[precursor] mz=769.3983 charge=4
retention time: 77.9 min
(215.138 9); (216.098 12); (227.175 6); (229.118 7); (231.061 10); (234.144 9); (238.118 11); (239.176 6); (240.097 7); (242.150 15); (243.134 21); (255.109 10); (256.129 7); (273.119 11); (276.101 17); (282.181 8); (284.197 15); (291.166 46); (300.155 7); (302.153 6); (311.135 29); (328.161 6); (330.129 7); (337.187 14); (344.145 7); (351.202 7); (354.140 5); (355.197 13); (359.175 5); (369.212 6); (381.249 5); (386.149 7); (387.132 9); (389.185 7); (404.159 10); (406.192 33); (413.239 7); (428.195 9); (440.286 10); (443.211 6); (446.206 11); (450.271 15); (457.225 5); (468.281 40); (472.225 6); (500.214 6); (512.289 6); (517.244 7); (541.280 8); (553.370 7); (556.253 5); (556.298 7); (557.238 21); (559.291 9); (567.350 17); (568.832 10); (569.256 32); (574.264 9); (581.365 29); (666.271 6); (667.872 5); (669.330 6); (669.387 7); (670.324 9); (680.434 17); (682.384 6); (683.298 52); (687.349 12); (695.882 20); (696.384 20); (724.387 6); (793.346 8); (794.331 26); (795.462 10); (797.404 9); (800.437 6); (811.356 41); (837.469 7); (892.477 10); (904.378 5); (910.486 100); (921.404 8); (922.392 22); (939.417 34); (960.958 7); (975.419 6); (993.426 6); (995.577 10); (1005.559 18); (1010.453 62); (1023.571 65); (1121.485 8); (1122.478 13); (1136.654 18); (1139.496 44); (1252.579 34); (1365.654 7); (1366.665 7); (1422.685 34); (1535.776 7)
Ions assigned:
b9	910.486
b10	1023.571
y9	1010.453
y6	683.298
y3	291.166
y10	1139.496
y7	811.356
b5	468.281
y8	939.417
y11	1252.579
y13	1422.685
y4	406.192
y5	569.256
b6	581.365
y7-NH3	794.331
y8-NH3	922.392
internal LE	243.134
b11	1136.654
b10-H2O	1005.559
b7	680.434
internal PASVLV	567.350
internal SGM	276.101
internal IQ	242.150
internal IGL	284.197
b5-H2O	450.271
internal PASV	355.197
y10-NH3	1122.478
internal QS	216.098
internal PAS-H2O	238.118
internal QSG	273.119
internal QSGM	404.159
internal QSG-H2O	255.109
internal DD	231.061
a10	995.577
b8	795.462
b9-H2O	892.477
a5	440.286
y2	234.144
internal LE-CO	215.138
y10-H2O	1121.485
y8-H2O	921.404
y7-H2O	793.346
b3	282.181
b4-H2O	351.202
internal PAS	256.129
internal SGMI	389.185
internal DDL	344.145
internal GLLE	413.239
a6	553.370
y18-H2O++	960.958
y12 M+1	1366.665
y14	1535.776
internal DL	229.118
y12	1365.654
internal VDD	330.129
internal LVDD	443.211
internal GMI	302.153
internal AQQ	328.161
internal LI	227.175
b4	369.212
y9-NH3	993.426
y6-NH3	666.271
internal GMIG	359.175
Best hit: LPASVLVDDLIQSGMIGLLEAQQNYDGSK
Chance of being right: 99%
Modifications: none
Formula: C134H220N34O46S
Calculated mass: 3073.5642 Da
Precursor mass error: -0.0 ppm
Intensity explained: 78%
Protein's organism: Aliivibrio salmonicida
Precursor neutral mass: 3073.564 Da
Order not fixed by the main ion series: L1-A3, Q12-M15, S28-K29

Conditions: Derived from Aliivibrio salmonicida LFI1238. Conditions of this sample: strain: LFI1238; medium: minimal medium with 1% beta-chitin as sole carbon source; time: mid-exponential phase. Enzyme used for proteolysis: trypsin. Spectra from Q Exactive, fragmentation method HCD.